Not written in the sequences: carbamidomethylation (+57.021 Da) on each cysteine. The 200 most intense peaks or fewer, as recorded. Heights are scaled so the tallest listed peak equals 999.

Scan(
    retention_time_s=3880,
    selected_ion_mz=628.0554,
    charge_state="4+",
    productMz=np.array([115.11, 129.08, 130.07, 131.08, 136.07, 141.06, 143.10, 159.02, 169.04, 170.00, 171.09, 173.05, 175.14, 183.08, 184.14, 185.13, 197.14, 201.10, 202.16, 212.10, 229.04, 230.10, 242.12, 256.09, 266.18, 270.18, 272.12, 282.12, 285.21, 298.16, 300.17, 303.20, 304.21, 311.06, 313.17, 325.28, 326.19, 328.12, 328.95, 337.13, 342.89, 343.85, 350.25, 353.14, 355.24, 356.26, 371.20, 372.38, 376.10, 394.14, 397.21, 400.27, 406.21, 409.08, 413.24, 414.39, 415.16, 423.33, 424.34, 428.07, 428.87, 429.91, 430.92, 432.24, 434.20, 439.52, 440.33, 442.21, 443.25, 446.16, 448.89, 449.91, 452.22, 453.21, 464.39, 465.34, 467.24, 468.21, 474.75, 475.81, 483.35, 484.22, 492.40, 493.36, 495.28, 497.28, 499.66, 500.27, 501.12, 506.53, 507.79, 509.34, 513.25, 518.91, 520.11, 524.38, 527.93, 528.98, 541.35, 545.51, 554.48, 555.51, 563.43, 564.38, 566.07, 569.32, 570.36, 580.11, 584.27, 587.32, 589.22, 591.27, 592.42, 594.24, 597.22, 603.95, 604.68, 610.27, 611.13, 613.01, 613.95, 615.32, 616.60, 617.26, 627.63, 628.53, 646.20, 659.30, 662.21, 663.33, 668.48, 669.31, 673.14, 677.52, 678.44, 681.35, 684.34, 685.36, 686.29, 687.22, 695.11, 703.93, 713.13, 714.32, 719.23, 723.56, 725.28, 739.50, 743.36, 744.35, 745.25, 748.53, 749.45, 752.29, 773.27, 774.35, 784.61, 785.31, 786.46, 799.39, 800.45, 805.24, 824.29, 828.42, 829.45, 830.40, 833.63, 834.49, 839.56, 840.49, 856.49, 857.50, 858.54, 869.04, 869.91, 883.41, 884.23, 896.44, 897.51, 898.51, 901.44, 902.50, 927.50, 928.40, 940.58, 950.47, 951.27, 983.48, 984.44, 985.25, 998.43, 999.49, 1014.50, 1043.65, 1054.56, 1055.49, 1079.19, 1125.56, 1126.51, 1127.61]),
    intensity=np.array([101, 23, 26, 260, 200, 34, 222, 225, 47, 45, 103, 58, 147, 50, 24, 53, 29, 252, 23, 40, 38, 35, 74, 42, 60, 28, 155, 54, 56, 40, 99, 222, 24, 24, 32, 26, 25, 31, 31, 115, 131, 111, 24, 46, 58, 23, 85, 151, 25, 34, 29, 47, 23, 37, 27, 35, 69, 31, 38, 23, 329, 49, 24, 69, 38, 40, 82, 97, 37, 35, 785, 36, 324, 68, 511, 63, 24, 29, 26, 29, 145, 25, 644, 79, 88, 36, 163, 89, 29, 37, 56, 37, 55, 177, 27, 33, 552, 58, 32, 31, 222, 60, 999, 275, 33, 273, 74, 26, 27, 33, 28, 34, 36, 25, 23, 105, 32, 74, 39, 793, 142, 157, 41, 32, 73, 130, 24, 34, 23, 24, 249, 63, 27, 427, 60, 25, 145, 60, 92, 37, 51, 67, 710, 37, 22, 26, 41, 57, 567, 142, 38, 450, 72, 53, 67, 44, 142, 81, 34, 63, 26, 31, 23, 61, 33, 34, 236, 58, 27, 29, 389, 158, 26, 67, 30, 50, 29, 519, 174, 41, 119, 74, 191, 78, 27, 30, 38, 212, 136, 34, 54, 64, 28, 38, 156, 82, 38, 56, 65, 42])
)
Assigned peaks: y1 = 175.14, y2 = 303.20, y3 = 432.24, y4 = 569.32, y5 = 684.34, y5(2+) = 342.89, y6 = 799.39, y7 = 896.44, y7(2+) = 448.89, y8 = 983.48, y8(2+) = 492.40, y9 = 1054.56, y9(2+) = 527.93, y10 = 1125.56, y10(2+) = 563.43, y11(2+) = 613.01, y12(2+) = 677.52, y12(3+) = 452.22, y13(2+) = 713.13, y14(2+) = 748.53, y16(2+) = 833.63, y23(3+) = 784.61, b2 = 159.02, b3 = 256.09, b4 = 353.14, b6 = 495.28, b7 = 610.27, b10 = 901.44, b11 = 1014.50, y12-H2O(2+) = 668.48, a2 = 131.08, immonium Y = 136.07, y4 iso1 = 570.36, b7 iso1 = 611.13, y5 iso1 = 685.36, y6 iso1 = 800.45, y7 iso1 = 897.51, b10 iso1 = 902.50, y8 iso1 = 984.44, y9 iso1 = 1055.49
Call: SAPPAADYAGLAAEVAASPDDHEKR (very high)
PTMs: none; Formula: C107H165N31O39; Explained intensity: 48%; Bond coverage: 21 of 24; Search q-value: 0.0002; Protein match: Tetratricopeptide repeat protein (HKX05_11315, A0A7Y7QUP0); Protein positions: 208-232; Neutral mass: 2508.192 Da; Order not shown by the fragments: S1-A2, Y8-A9

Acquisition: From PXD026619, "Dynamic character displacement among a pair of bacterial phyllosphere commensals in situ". Species in the dataset: Rhizobium sp. Leaf68 and Sphingomonas sp. Leaf257. Protease for the digest: trypsin. Instrument: Orbitrap Fusion, HCD. Fragment tolerance: 0.5 m/z.